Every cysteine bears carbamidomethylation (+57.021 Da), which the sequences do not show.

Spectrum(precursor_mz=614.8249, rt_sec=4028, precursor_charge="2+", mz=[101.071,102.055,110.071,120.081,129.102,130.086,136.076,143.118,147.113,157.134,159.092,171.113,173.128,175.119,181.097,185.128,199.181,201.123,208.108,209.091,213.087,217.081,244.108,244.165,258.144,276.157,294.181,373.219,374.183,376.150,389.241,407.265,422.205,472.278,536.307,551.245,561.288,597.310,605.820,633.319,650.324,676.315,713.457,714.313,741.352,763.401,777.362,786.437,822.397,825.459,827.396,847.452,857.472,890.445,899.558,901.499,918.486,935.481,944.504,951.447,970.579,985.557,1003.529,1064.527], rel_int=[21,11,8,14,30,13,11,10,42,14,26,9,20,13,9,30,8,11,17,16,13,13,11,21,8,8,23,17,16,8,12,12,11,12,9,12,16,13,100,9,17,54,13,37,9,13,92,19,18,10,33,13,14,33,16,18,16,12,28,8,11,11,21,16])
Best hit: QPILTN[Deamidated]GDLEK
Estimated probability: 0.99
Other contenders: none
Chemical formula: C53H89N13O20
Calculated mass: 1227.6347 Da
Precursor mass error: +0.5 ppm
Share of listed intensity explained: 46%
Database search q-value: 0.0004
Measured neutral mass: 1227.635 Da
Marked peaks: y1 (147.113) | y2 (276.157) | y3 (389.241) | y5 (561.288) | y6 (676.315) | y7 (777.362) | y8 (890.445) | y9 (1003.529) | y1-18 (129.102) | y1-17 (130.086) | y2-18 (258.144) | b2-18 (208.108) | b2-17 (209.091) | b5-17 (536.307) | b8-18 (822.397) | b9-18 (935.481) | b10-18 (1064.527) | a1 (101.071) | precursor-18^2 (605.820) | int TN[Deamidated] (217.081) | imm. E (102.055)

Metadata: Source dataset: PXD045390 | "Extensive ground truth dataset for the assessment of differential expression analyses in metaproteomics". Proteolysis: trypsin. Fragmentation was carried out by HCD, with Orbitrap Exploris 480 as the instrument.